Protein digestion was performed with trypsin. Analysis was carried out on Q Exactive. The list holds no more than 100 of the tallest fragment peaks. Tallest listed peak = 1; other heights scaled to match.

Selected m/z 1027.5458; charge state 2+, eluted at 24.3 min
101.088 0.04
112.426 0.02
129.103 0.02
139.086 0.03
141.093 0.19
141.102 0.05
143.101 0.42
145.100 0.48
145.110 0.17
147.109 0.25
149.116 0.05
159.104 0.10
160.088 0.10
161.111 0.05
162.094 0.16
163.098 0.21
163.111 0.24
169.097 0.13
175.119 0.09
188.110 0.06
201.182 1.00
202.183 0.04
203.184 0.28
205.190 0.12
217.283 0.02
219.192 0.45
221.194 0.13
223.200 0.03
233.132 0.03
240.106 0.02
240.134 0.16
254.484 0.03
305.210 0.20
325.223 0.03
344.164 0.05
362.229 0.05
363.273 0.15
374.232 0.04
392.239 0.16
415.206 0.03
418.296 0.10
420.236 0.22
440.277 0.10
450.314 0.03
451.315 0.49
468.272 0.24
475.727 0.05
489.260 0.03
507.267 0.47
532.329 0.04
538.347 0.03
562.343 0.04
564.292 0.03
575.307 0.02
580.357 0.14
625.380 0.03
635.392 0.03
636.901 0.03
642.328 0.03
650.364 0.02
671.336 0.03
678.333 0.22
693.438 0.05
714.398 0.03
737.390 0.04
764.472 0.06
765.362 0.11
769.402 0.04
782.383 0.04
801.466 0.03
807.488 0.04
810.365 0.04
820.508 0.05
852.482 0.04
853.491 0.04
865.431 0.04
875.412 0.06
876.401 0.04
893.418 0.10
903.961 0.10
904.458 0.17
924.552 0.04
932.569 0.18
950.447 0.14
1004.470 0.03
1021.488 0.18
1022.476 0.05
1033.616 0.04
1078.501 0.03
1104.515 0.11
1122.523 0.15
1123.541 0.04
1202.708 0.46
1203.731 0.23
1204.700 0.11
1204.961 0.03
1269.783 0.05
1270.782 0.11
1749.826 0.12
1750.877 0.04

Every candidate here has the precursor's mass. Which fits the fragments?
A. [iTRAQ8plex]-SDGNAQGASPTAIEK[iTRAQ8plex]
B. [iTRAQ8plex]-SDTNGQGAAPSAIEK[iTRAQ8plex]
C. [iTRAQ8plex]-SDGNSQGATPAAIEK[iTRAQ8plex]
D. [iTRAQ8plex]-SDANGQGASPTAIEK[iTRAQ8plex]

Answer: C
b and y ions matched: 8 for A, 6 for B, 15 for C and 6 for D.

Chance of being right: 99%
Annotation: 451.315 y1, 507.267 b2, 678.333 b4, 305.210 cleaved tag, 932.569 y6, 1021.488 b8, 240.134 internal PAA, 392.239 b1, 1122.523 b9, 580.357 y2, 950.447 b7, 1104.515 b9-H2O, 765.362 b5, 893.418 b6, 764.472 y4, 875.412 b6-H2O, 693.438 y3, 876.401 b6-NH3, 1033.616 y7, 737.390 y12-NH3^2, 562.343 y2-H2O, 865.431 a6, 1004.470 b8-NH3, 564.292 b3, 489.260 b2-H2O